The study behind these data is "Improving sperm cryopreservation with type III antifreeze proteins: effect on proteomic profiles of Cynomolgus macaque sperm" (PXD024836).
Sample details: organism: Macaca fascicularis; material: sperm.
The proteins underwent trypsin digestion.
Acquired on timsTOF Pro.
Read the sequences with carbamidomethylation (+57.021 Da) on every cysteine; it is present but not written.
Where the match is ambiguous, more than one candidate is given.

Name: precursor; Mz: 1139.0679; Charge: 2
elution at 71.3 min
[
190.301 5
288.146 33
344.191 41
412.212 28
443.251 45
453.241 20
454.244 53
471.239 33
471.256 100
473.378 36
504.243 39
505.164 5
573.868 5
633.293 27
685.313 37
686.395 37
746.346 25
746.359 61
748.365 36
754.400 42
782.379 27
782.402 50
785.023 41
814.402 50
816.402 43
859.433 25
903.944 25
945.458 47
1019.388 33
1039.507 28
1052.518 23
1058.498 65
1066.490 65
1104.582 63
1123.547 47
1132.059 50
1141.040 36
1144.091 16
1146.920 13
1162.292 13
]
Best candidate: TVGNVPDVYTQIMLLENENK, 0.90
PTMs: none
Molecular formula: C99H161N25O34S
Theoretical neutral mass: 2276.1358 Da
Share of listed intensity explained: 29%
Bonds covered: 7 of 19
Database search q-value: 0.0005
Ions assigned: 471.256 [b5]; 746.359 [y6]; 782.402 [b8]; 945.458 [b9]; 504.243 [y4]; 748.365 [y12²⁺]; 633.293 [y5]; 859.433 [y7]; 903.944 [y15²⁺]; 453.241 [b5-H2O]